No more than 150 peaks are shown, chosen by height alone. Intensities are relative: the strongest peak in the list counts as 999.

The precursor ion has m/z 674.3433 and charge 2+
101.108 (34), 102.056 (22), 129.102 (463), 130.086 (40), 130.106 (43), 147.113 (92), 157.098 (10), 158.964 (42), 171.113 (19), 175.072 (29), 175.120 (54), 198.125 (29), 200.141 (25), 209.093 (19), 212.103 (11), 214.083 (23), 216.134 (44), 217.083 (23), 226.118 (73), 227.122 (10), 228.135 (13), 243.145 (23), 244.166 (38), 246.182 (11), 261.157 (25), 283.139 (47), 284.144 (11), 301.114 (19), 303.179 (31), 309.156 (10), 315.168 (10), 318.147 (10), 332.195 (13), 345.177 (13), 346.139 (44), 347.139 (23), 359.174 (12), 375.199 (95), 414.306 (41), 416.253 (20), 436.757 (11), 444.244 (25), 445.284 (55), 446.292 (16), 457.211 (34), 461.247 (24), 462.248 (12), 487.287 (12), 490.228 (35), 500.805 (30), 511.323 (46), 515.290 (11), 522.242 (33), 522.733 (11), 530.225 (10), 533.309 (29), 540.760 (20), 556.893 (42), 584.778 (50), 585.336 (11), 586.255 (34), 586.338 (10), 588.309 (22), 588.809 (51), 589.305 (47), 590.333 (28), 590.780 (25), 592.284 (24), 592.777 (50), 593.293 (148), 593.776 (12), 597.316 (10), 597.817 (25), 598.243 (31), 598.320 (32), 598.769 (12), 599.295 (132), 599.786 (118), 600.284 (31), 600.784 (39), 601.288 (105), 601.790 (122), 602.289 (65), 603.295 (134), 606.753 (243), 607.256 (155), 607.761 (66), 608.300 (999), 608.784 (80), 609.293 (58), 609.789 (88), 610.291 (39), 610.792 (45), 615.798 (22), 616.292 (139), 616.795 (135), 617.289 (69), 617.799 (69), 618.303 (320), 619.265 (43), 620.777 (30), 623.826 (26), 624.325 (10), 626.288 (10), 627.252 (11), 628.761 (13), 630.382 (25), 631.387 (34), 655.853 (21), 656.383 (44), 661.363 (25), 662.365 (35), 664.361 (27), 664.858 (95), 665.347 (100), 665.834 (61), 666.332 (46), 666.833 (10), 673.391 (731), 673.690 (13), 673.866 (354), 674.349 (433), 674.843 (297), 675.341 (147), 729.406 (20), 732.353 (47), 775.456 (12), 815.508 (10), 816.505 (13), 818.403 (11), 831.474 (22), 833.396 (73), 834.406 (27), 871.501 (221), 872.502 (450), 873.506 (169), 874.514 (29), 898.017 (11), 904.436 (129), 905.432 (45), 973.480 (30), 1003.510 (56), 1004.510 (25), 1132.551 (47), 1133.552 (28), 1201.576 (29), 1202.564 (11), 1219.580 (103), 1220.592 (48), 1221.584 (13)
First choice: KSEVATIEDGGNK, confident
PTMs: none
Elemental formula: C55H94N16O23
Monoisotopic mass: 1346.6678 Da
Precursor mass error: +3.2 ppm
Share of listed intensity explained: 25%
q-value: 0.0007
Measured neutral mass: 1346.672 Da
Identified fragments:
y1-H2O+	129.102
b6-NH3+	599.295
y9+	904.436
y12-NH3++	601.790
b12++	601.288
y12+	1219.580
precursor-H2O++	665.347
y4+	375.199
y1+	147.113
y8+	833.396
y12-NH3++ M+1	602.289
precursor-NH3++	665.834
y10+	1003.510
b12-NH3++	592.777
y12+ M+1	1220.592
y11+	1132.551
y7+	732.353
precursor-NH3++ M+1	666.332
y9+ M+1	905.432
b2+	216.134
y6+	619.265
y1-H2O+ M+1	130.106
y1-NH3+	130.086
y5+	490.228
a1+	101.108
b6-H2O+	598.320
b9+	973.480
b2-H2O+	198.125
b12+	1201.576
y11+ M+1	1133.552
y8+ M+1	834.406
b4+	444.244
y10+ M+1	1004.510
y2+	261.157
b12-H2O++	592.284
y2-H2O+	243.145
imm(E)	102.056
b7+	729.406
a4+	416.253
b3+	345.177
a5+	487.287
y12-NH3+	1202.564
b5+	515.290
precursor-NH3++ M+2	666.833

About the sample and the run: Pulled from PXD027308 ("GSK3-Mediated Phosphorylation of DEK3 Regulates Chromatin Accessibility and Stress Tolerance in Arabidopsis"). Source organism: Arabidopsis thaliana. The sample: material: seedling nuclei; time: 10 days old; genotype: DEK3-GFP wild type; treatment: GFP immunoprecipitation; extract: anti-GFP pull-down of cross-linked nuclear extract. Protein cleavage by trypsin. Recorded with HCD fragmentation (instrument: Q Exactive).